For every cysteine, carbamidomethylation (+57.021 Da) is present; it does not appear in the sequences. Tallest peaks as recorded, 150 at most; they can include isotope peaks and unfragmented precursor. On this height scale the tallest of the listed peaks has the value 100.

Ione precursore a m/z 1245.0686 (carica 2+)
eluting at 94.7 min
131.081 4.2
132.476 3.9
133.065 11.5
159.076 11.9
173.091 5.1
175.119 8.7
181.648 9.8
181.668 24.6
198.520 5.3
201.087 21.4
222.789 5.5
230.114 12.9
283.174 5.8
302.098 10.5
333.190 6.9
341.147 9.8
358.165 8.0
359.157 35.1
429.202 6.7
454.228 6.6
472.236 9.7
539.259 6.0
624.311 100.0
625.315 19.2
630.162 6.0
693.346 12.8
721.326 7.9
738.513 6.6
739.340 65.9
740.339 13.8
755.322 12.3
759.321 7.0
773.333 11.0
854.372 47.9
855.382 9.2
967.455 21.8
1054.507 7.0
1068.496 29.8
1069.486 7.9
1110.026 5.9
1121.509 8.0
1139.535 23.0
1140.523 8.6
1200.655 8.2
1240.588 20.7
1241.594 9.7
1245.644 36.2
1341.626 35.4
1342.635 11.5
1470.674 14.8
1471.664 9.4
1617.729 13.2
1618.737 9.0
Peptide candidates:
#1 SAAEIDEGVFETTATIDN[Deamidated]GSFGTR [99%]
PTMs: deamidation on N18
Chemical formula: C105H161N27O43
Precursor mass error: -0.6 ppm
Bonds covered: 17 of 23
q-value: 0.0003
Protein: Polyribonucleotide nucleotidyltransferase (pnp, P9WI57)
Assigned peaks:
| m/z | ion |
|---|---|
| 624.31 | y6 |
| 739.34 | y7 |
| 854.37 | y8 |
| 1341.63 | y13 |
| 359.16 | b4 |
| 1068.50 | y10 |
| 1139.54 | y11 |
| 967.46 | y9 |
| 201.09 | AE internal |
| 1240.59 | y12 |
| 625.32 | y6+i |
| 1470.67 | y14 |
| 740.34 | y7+i |
| 1617.73 | y15 |
| 230.11 | b3 |
| 755.32 | b8-18 |
| 159.08 | b2 |
| 1342.64 | y13+i |
| 773.33 | b8 |
| 302.10 | DEG internal |
| 341.15 | b4-18 |
| 1241.59 | y12+i |
| 472.24 | b5 |
| 1471.66 | y14+i |
| 855.38 | y8+i |
| 1618.74 | y15+i |
| 175.12 | y1 |
| 721.33 | y7-18 |
| 333.19 | y3 |
| 429.20 | AEID internal |
| 454.23 | b5-18 |
| 173.09 | TA internal |
| 131.08 | a2 |

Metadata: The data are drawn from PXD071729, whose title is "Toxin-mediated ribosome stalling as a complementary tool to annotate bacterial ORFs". Source species: Mycobacterium tuberculosis H37Rv. The protein sample was treated with trypsin for digestion. Note that the instrument was Orbitrap Eclipse.